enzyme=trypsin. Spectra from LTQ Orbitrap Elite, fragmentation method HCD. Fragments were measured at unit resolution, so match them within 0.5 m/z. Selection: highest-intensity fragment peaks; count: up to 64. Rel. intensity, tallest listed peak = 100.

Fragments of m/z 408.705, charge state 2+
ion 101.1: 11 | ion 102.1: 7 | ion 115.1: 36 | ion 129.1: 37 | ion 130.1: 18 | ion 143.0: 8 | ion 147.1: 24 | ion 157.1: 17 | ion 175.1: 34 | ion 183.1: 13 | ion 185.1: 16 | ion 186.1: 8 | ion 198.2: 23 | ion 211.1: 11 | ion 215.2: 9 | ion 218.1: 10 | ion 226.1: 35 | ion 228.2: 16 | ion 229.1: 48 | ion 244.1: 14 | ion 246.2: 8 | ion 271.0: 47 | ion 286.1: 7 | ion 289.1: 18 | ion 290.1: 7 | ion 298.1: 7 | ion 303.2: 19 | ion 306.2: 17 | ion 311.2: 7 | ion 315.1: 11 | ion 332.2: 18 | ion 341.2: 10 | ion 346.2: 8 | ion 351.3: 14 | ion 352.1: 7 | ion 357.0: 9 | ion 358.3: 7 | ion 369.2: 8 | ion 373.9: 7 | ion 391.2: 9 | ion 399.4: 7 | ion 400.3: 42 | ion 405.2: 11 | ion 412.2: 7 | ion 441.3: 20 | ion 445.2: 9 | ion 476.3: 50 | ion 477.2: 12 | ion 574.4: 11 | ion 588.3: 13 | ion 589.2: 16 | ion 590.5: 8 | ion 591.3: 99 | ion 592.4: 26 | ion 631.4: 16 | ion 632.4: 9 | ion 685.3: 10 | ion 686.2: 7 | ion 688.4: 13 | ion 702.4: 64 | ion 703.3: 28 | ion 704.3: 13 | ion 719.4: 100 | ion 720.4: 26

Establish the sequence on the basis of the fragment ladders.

The precursor has m/z 408.705 and charge 2+, which gives a neutral mass of 815.395 Da.

y series read C-terminus first; origin at water plus a proton (19.018):
y1 175.1: +156.1 = R
y2 306.2: +131.1 = M
y3 405.2: +99.0 = V
y4 476.3: +71.1 = A
y5 591.3: +115.0 = D
y6 719.4: +128.1 = K/Q
Between the last y ion and the whole peptide (MH+): 97.0 = P

b series, read from the N-terminus, beginning at a proton (1.007):
b2 226.1: +225.1 = a gap that may be K/Q + P (this step gives no order)
b3 341.2: +115.1 = D
b4 412.2: +71.0 = A
Spacing between the final b ion and MH+ minus water: 386.2 = a gap of unknown composition

Match: PQDAVMR, calculated mass 815.396 Da. Note that the steps do not separate K from Q.

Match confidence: very strong, 99%
Ion assignments:
- y1-H2O, 157.1
- y1, 175.1
- a2, 198.2
- b2, 226.1
- y2-NH3, 289.1
- y2, 306.2
- b3, 341.2
- y3, 405.2
- b4, 412.2
- y4, 476.3
- y4 M+1, 477.2
- y5, 591.3
- y5 M+1, 592.4
- y6, 719.4
- y6 M+1, 720.4